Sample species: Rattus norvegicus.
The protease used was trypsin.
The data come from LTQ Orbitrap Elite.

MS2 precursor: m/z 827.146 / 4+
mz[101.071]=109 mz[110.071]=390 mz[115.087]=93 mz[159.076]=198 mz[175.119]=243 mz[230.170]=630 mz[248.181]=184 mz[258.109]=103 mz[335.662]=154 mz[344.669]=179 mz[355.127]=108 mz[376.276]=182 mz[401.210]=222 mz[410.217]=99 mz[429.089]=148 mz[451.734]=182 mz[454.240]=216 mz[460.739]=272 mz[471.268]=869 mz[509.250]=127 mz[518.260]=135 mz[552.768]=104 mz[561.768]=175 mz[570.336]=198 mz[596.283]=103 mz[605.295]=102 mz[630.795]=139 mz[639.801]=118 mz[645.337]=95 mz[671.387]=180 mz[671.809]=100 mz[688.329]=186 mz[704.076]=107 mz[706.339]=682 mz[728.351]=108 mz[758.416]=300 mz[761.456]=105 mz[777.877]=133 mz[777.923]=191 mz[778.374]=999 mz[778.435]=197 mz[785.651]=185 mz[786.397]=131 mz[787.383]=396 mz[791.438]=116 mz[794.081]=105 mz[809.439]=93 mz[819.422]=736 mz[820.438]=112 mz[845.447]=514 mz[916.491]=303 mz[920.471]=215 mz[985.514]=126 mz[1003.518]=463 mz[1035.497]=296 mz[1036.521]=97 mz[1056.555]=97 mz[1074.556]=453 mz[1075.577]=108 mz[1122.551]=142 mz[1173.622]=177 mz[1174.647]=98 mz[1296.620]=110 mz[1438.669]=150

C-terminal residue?
R = arginine.

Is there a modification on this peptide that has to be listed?
Yes. Mods: a TMT 6/10/11-plex tag on the N-terminus and carbamidomethylation on C3.

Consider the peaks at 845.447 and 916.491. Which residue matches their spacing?
The gap comes to 71.044. The residue that fits is alanine (A), residue mass 71.037.

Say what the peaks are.
ion	m/z
y1	175.12
y5	471.27
y6	570.34
y7	671.39
y8	758.42
y9	845.45
y10	916.49
y11	1003.52
y12	1074.56
y13	1173.62
b3	518.26
b4	605.30
b5	706.34
b6	819.42
b7	920.47
b8	1035.50
b13	1438.67
y5-NH3	454.24
y11-H2O	985.51
b5-H2O	688.33
internal SA	159.08
tag ion	230.17

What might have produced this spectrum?
  (tmt)-AGC(cam)STITDSSSAASTSSSSSAVASASSTVPAGAR (prob. 0.99)

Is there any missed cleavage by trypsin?
No missed sites.

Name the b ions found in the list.
b3, b4, b5, b6, b7, b8 and b13.

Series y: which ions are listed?
y1, y5, y6, y7, y8, y9, y10, y11, y12 and y13.